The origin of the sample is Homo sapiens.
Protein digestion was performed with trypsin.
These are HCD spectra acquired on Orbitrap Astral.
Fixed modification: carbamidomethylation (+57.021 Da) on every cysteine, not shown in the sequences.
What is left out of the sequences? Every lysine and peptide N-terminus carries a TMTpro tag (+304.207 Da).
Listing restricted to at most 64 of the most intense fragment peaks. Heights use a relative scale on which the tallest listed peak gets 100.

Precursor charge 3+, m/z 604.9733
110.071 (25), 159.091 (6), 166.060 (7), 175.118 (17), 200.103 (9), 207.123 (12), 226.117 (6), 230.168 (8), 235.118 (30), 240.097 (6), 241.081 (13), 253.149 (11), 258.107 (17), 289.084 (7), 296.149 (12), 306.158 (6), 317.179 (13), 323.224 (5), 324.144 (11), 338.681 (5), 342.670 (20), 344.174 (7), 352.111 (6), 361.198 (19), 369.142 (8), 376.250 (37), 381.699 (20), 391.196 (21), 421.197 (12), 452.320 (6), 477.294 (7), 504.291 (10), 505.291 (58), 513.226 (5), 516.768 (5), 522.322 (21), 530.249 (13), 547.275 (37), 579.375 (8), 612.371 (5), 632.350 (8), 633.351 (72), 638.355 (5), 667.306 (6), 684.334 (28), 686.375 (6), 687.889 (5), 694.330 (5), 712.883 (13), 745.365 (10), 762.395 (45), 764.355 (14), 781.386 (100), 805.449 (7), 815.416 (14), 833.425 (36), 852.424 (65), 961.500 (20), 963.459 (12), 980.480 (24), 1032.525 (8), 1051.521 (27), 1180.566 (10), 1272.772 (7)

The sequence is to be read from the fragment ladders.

The precursor at m/z 604.9733, charge 3+, has a neutral mass of 1811.898 Da.

y ladder as read from the C-terminus, with water plus a proton (19.018) as the base:
y1 175.118: +156.100 = R
y2 361.198: +186.080 = W
y3 547.275: +186.077 = W
y4 684.334: +137.059 = H
y5 781.386: +97.052 = P
y6 852.424: +71.038 = A
y7 980.480: +128.056 = Q
y8 1051.521: +71.041 = A
y9 1180.566: +129.045 = E
Difference between MH+ and the last y ion: 632.34 = a gap (residues unknown)

The b-ion series, read from the N-terminus, with a start of 1.007 (one proton):
b1 376.250: +375.243 = A with the terminal +304.21
b2 505.291: +129.041 = E
b3 633.351: +128.060 = Q
b4 762.395: +129.044 = E
b5 833.425: +71.030 = A
b6 961.500: +128.075 = Q
b7 1032.525: +71.025 = A

The match is the peptide AEQEAQAPHWWR. Its calculated mass is 1811.903 Da.

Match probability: 99%
Fragment assignments:
110.071  imm. H
159.091  imm. W
175.118  y1
200.103  int(AQ)
207.123  int(PH-CO)
235.118  int(PH)
240.097  int(EQ-H2O)
258.107  int(EQ)
296.149  int(HW-CO)
324.144  int(HW)
342.670  y4++
344.174  y2-NH3
361.198  y2
376.250  b1
391.196  y5++
421.197  int(PHW)
477.294  a2
505.291  b2
530.249  y3-NH3
547.275  y3
633.351  b3
667.306  y4-NH3
684.334  y4
745.365  b4-NH3
762.395  b4
764.355  y5-NH3
781.386  y5
815.416  b5-H2O
833.425  b5
852.424  y6
961.500  b6
963.459  y7-NH3
980.480  y7
1032.525  b7
1051.521  y8
1180.566  y9